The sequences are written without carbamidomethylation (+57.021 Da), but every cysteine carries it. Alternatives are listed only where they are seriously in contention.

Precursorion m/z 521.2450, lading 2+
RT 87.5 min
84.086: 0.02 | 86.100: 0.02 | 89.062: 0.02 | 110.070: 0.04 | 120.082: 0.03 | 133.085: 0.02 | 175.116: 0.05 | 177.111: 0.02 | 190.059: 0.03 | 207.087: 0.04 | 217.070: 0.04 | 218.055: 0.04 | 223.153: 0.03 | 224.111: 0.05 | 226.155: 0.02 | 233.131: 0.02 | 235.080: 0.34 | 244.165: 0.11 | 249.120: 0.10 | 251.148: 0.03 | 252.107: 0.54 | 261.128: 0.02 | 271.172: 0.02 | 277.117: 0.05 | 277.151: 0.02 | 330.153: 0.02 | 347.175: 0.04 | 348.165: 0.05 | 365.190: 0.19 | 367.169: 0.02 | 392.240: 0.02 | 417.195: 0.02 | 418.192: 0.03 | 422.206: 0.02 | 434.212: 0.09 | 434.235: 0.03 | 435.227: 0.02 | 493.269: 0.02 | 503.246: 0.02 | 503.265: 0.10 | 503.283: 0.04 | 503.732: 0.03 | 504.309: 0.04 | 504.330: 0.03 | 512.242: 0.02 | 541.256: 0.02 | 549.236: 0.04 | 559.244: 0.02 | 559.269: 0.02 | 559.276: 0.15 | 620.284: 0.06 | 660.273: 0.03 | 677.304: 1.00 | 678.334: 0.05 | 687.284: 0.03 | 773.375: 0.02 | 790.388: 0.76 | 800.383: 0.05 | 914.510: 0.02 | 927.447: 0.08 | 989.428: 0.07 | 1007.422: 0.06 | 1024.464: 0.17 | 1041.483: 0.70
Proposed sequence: NHIGADCVR [near certain]
Backbone bonds with an ion: 7 of 8; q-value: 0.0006; Residues the ladder does not order: C7-V8
Fragment matches: y6+ at 677.30, y7+ at 790.39, parent+ at 1041.48, b2+ at 252.11, b2-NH3+ at 235.08, b3+ at 365.19, y3+ at 434.21, y8+ at 927.45, y5+ at 620.28, y1+ at 175.12, a2+ at 224.11, b3-NH3+ at 348.17, imm H at 110.07, y4+ at 549.24, b3-H2O+ at 347.18, HI-CO internal at 223.15, HI internal at 251.15, y6-NH3+ at 660.27, b4+ at 422.21, y7-NH3+ at 773.38, parent-H2O++ at 512.24, y3-NH3+ at 417.20, y6-H2O++ at 330.15

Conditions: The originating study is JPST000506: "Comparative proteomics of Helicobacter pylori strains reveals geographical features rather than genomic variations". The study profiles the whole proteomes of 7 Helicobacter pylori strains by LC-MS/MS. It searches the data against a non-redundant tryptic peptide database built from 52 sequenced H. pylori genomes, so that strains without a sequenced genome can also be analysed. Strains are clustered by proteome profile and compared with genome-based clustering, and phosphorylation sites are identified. The sample: organism: Helicobacter pylori. Proteins were proteolysed with trypsin.